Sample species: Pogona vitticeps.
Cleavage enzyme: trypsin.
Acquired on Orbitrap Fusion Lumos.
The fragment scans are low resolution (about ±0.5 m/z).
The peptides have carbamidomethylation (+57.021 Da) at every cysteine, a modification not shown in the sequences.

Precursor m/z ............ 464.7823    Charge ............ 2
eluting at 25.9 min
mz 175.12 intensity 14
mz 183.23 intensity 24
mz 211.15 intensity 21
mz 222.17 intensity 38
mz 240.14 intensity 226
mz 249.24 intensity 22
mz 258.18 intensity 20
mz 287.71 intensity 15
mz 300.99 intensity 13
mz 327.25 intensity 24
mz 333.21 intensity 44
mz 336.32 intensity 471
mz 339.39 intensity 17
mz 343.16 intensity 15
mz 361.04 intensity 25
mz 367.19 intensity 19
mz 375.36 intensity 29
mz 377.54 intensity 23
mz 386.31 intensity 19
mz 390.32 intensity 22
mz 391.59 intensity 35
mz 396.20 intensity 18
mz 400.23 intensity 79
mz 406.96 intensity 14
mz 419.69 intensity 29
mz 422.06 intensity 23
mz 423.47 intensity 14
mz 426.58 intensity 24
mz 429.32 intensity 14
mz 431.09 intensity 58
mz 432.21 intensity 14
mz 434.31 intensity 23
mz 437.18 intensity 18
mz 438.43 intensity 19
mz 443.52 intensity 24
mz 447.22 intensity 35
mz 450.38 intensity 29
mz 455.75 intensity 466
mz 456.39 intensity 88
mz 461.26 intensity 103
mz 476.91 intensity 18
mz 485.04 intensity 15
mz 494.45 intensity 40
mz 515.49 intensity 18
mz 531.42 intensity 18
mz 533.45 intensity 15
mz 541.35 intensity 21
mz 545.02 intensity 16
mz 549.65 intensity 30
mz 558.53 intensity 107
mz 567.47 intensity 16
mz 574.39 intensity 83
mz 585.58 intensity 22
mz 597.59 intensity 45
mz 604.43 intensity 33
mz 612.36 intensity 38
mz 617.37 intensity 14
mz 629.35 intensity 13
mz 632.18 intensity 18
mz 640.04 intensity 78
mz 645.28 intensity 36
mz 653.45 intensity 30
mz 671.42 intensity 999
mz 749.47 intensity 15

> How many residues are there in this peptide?
It contains 8 residues.

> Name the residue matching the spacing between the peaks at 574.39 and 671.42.
Taking the difference yields 97.03, in agreement with proline (P), residue mass 97.05.

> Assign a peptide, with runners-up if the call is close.
EKPLKTGR
Match confidence: firm, 99%

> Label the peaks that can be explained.
y3 (333.21) | y4 (461.26) | y5 (574.39) | y6 (671.42) | y6^2 (336.32) | b2 (258.18) | y6-18 (653.45) | b2-18 (240.14) | b4-18 (450.38) | a3 (327.25) | parent-18^2 (455.75)